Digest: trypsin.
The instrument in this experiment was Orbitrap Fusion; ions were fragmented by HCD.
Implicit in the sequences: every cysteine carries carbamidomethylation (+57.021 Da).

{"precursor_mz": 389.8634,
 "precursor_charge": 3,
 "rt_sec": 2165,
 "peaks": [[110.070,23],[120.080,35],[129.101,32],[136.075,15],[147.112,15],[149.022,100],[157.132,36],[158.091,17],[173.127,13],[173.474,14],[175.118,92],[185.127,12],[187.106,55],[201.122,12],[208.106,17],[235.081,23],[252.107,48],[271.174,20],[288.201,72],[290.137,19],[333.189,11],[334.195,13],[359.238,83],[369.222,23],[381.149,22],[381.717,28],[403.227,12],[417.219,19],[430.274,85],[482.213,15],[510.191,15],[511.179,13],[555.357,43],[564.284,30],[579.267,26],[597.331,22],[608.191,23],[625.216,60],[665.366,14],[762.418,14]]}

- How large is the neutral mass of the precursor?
  The expression (m/z − 1.00728) × 3 evaluates to 1166.568 Da.

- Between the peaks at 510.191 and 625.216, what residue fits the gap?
  Observed 115.025, residue mass 115.027, matched to aspartate (D).

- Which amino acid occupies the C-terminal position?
  Arginine, written R.

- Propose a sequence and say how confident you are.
  NHEEDLAALR
Chance of being right: 0.99

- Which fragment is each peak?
  110.07	imm. H
157.13	int LA-CO
158.09	y1-NH3
175.12	y1
185.13	int LA
235.08	b2-NH3
252.11	b2
271.17	y2-NH3
288.20	y2
359.24	y3
381.15	b3
430.27	y4
510.19	b4
511.18	int HEED
608.19	b5-NH3
625.22	b5

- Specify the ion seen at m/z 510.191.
  m/z 510.191 is assigned as b4, that is, the first 4 residues (NHEE), charge 1+.

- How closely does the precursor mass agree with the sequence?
  The mass error is +0.3 ppm, as the calculated m/z is 389.8633.

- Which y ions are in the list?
  y1, y2, y3 and y4.